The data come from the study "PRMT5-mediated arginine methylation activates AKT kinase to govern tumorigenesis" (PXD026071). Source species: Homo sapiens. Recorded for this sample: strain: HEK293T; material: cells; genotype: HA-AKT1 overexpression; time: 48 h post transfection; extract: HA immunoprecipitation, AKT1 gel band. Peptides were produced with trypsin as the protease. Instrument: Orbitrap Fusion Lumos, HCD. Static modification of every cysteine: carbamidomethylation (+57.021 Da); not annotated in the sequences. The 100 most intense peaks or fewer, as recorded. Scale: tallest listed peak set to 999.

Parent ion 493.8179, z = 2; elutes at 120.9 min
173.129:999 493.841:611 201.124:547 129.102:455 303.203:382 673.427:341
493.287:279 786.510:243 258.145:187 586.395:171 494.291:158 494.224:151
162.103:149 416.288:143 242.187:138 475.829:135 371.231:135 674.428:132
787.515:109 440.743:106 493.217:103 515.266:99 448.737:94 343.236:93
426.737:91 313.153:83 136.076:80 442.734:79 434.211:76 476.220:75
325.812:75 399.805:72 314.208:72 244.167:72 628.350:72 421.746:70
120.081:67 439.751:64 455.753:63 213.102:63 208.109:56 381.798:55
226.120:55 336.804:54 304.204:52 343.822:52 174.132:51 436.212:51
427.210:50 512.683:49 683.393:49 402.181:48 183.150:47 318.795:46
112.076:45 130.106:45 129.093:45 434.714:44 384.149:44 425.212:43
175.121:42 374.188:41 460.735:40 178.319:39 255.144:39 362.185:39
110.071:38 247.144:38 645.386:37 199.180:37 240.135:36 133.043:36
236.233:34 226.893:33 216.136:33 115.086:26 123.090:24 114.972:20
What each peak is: 129.102 is y1-H2O, 130.106 is y1-H2O isotope, 173.129 is a2, 174.132 is a2 isotope, 201.124 is b2, 240.135 is internal LSG-H2O, 258.145 is internal LSG, 303.203 is y2, 304.204 is y2 isotope, 314.208 is b3, 371.231 is internal LLSG, 416.288 is y3, 586.395 is y5, 673.427 is y6, 674.428 is y6 isotope, 786.510 is y7, 787.515 is y7 isotope
Best hit: SLLSGLLK(+27.99)K, probability 0.85
Mass error: +4.1 ppm
Matched intensity: 47%
Protein match: RAC-alpha serine/threonine-protein kinase (AKT1, P31749)
Location: 378-386
Observed mass: 985.621 Da